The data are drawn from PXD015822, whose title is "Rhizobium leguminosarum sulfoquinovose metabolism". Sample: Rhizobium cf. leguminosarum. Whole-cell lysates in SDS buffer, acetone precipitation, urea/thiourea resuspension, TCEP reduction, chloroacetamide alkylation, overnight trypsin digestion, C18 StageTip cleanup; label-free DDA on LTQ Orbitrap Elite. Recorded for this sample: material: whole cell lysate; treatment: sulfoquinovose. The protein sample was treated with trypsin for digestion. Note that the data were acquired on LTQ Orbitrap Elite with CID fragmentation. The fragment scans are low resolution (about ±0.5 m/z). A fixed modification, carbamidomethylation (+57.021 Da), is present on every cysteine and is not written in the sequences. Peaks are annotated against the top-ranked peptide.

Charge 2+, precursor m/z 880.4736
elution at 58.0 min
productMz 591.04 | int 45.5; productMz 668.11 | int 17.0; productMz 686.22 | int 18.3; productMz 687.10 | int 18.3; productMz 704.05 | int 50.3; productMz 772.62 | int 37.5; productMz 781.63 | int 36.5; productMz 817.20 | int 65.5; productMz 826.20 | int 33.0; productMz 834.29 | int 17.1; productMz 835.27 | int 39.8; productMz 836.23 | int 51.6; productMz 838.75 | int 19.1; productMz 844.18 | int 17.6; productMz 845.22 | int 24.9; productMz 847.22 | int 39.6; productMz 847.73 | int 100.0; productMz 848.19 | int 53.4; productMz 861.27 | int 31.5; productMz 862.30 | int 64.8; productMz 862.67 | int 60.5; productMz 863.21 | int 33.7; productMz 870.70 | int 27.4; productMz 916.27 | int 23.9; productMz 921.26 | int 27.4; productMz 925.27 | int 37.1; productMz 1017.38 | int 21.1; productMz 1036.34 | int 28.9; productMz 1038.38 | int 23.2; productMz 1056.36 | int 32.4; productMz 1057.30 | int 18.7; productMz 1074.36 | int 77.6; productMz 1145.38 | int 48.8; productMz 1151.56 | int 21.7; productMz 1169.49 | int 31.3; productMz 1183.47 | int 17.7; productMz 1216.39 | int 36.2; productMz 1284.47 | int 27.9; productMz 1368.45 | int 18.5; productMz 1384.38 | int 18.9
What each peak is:
y(5)	591.04
b(7)-H2O	668.11
b(7)	686.22
y(6)-NH3	687.10
y(6)	704.05
y(7)	817.20
b(9)-H2O	826.20
b(9)	844.18
y(8)	916.27
b(10)-H2O	925.27
y(9)	1017.38
b(11)-H2O	1038.38
b(11)	1056.36
y(10)	1074.36
y(11)	1145.38
b(12)-H2O	1151.56
b(12)	1169.49
y(12)	1216.39
b(13)	1284.47
Leading candidate: LVTTEAAGTVIIDTNNK 99%
Precursor mass error: -2.1 ppm
Bonds covered: 9 of 16